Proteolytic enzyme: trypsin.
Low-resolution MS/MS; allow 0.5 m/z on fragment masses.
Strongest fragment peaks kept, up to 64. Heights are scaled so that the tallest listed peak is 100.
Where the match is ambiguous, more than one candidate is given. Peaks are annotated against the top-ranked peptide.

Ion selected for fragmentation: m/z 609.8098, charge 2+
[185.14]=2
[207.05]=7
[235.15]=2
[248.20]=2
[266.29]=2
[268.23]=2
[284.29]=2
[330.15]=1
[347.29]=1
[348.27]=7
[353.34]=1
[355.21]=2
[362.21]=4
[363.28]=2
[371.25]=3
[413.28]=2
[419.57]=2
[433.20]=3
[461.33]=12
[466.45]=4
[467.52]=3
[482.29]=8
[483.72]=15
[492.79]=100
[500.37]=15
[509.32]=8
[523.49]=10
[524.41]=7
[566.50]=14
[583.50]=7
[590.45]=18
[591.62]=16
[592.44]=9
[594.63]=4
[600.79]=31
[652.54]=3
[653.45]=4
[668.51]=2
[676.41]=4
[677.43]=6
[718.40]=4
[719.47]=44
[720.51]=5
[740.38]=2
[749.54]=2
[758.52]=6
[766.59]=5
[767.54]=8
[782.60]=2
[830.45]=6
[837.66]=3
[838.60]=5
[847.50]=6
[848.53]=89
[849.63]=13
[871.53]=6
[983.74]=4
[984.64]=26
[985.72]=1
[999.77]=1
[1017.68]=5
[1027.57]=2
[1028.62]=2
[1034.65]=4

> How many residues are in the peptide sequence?
It has 9 residues.

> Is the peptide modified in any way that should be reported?
Yes, it bears a heavy SILAC label on K3 and a heavy SILAC label on R9.

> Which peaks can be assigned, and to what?
348.27: y2 +YR(+10), 461.33: y3 +I, 590.45: y4 +E, 719.47: y5 +E, 848.53: y6 +E, 984.64: y7 +K(+8), 492.79: y7²⁺, 566.50: y8²⁺ +F, 371.25: b3 +SFK(+8), 500.37: b4 +E, 758.52: b6 +EE, 871.53: b7 +I, 1034.65: b8 +Y, 830.45: y6-H2O, 353.34: b3-H2O, 482.29: b4-H2O, 1017.68: b8-NH3, 600.79: parent-H2O²⁺, 720.51: y5+i, 849.63: y6+i, 985.72: y7+i

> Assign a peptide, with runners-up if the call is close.
- SFK(+8)EEEIYR(+10): 0.99

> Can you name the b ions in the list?
b3, b4, b6, b7 and b8.

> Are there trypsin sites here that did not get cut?
There are none.

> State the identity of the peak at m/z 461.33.
m/z 461.33 represents y3, namely the last 3 residues (IYR), charge 1+.